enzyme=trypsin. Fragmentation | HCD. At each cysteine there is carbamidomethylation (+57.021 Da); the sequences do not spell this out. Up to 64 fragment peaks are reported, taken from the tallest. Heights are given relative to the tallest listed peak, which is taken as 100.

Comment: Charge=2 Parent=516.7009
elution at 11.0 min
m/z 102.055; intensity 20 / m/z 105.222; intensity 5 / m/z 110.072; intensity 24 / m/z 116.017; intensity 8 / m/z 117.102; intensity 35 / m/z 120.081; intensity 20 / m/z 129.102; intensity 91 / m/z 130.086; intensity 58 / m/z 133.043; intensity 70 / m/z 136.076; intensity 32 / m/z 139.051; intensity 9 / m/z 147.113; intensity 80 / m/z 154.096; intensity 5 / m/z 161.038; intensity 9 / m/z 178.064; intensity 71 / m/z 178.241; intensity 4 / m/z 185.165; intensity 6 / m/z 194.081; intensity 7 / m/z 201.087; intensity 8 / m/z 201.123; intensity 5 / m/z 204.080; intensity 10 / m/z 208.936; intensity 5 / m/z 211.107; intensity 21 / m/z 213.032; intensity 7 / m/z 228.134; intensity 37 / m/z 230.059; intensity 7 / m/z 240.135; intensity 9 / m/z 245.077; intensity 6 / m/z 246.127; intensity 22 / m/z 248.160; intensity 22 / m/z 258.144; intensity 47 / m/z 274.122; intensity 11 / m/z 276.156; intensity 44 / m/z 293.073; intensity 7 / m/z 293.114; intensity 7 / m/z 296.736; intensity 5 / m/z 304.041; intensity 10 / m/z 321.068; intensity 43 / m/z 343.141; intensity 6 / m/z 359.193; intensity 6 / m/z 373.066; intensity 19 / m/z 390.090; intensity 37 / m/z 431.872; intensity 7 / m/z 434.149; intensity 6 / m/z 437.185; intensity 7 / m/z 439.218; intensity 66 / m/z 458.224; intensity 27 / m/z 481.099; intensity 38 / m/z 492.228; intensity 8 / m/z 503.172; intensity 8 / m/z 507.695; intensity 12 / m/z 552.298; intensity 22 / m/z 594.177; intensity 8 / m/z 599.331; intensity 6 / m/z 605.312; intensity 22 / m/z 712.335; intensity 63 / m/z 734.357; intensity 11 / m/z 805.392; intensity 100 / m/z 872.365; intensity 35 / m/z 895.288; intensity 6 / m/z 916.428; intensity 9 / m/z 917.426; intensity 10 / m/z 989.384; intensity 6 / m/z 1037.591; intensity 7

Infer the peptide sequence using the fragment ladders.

In neutral form, the 2+ precursor at m/z 516.7009 has a mass of 1031.387 Da.

y ladder as read from the C-terminus, with water plus a proton (19.018) as the base:
y1 147.113: +128.095 = K
y2 276.156: +129.043 = E
y3 439.218: +163.062 = Y
y4 552.298: +113.080 = L/I
y5 712.335: +160.037 = C(+57.02)
y6 872.365: +160.030 = C(+57.02)
The gap from the last y ion to the whole peptide (MH+) is 160.03, which corresponds to C(+57.02)

Stepping through the b ions from the N-terminus, beginning from a proton (1.007):
b2 321.068: +320.061 = a gap consistent with C(+57.02) + C(+57.02)
b3 481.099: +160.031 = C(+57.02)
b4 594.177: +113.078 = L/I
From the last b ion to the whole peptide (MH+ - H2O): 420.21 = an unread stretch

Match = CCCIYEK, mass (calc.) = 1031.387 Da. Telling L from I takes more than these masses.

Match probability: 99%
Explained peaks: 147.113 [y(1) +K], 276.156 [y(2) +E], 439.218 [y(3) +Y], 552.298 [y(4) +I], 712.335 [y(5) +C], 872.365 [y(6) +C], 321.068 [b(2) +CC], 481.099 [b(3) +C], 594.177 [b(4) +I], 129.102 [y(1)-H2O], 130.086 [y(1)-NH3], 258.144 [y(2)-H2O], 133.043 [a(1)], 293.073 [a(2)], 507.695 [parent-H2O++], 246.127 [int(CI-CO)], 274.122 [int(CI)], 293.114 [int(YE)], 437.185 [int(CIY)], 102.055 [E immonium], 136.076 [Y immonium]